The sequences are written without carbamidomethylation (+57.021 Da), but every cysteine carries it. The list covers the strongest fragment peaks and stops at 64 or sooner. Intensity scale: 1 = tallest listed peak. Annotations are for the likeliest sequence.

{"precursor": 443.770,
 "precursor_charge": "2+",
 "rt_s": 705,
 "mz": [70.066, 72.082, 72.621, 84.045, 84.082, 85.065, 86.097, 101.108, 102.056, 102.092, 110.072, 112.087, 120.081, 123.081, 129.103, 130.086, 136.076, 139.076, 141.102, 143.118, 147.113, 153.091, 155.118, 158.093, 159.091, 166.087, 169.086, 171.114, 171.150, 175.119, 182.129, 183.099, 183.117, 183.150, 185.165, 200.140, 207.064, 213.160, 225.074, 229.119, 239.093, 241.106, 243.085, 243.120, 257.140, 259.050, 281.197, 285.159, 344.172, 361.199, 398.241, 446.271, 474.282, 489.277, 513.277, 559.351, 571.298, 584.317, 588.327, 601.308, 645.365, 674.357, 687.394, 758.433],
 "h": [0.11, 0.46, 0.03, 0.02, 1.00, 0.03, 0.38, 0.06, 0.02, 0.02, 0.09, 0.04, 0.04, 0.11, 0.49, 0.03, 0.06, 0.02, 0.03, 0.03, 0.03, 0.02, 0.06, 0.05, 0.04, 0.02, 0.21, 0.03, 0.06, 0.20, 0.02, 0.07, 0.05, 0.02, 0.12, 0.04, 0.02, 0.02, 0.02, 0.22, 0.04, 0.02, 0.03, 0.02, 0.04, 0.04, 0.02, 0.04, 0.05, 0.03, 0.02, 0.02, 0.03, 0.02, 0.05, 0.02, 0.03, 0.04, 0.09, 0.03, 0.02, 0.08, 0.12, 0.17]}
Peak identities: 72.08: V immonium | 84.08: K-NH3 immonium | 86.10: L/I immonium | 101.11: a1 | 112.09: R-NH3 immonium | 158.09: y1-NH3 | 159.09: W immonium | 175.12: y1 | 182.13: b2-H2O | 200.14: b2 | 281.20: b3-H2O | 285.16: internal-AVN | 344.17: y2-NH3 | 361.20: y2 | 398.24: internal-AVNL | 474.28: y3 | 571.30: y4-NH3 | 588.33: y4 | 687.39: y5 | 758.43: y6
Hits:
1. KAVNLWR	99%
Bonds covered: 6 of 6 | Protein match: Putative Mercuric reductase (NITMOv2_1011, A0A0K2G917) | Position in protein: 490-496 | Organism: Nitrospira moscoviensis | Precursor neutral mass: 885.525 Da

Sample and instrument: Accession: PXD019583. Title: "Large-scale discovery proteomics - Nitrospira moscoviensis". The origin of the sample is Nitrospira moscoviensis. Sample conditions: strain: M-1; genome: NZ_CP011801.1; material: cells; medium: NOB mineral salts medium with nitrite; setting: membrane bioreactor, steady state; extract: membrane protein fraction (DDM solubilised). Cleaved with trypsin. The data come from Q Exactive.